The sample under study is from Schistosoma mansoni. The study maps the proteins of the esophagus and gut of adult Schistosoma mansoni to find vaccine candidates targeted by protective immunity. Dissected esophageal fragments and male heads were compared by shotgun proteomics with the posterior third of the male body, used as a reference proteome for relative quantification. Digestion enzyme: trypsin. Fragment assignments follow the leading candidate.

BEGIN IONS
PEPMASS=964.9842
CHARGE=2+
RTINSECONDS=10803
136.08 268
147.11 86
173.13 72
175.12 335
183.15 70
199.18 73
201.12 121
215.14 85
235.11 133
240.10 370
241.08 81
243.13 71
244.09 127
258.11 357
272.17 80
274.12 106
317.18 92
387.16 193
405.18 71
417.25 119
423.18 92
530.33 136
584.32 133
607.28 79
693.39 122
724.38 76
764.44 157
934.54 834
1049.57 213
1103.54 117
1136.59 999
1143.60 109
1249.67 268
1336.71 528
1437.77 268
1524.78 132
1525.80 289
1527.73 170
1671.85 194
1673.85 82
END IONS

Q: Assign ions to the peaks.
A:
y10	1136.59
y8	934.54
y12	1336.71
b2-H2O	240.10
b2	258.11
y1	175.12
y11	1249.67
y13	1437.77
immonium Y	136.08
y9	1049.57
y15	1671.85
b3-H2O	387.16
y6	764.44
y4	530.33
int. FS	235.11
y14	1524.78
y5	693.39
int. SI	201.12
y3	417.25
int. IE-CO	215.14
b2-NH3	241.08
int. SI-CO	173.13
int. IE	243.13
b3	405.18

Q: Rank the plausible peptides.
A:
1) EQFSTSISDGIAYIIER, 99%

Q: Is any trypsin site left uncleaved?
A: Zero.

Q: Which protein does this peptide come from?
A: TPM domain-containing protein (G4VT07), residues 183 to 199 (other genes whose proteins hold it: 1).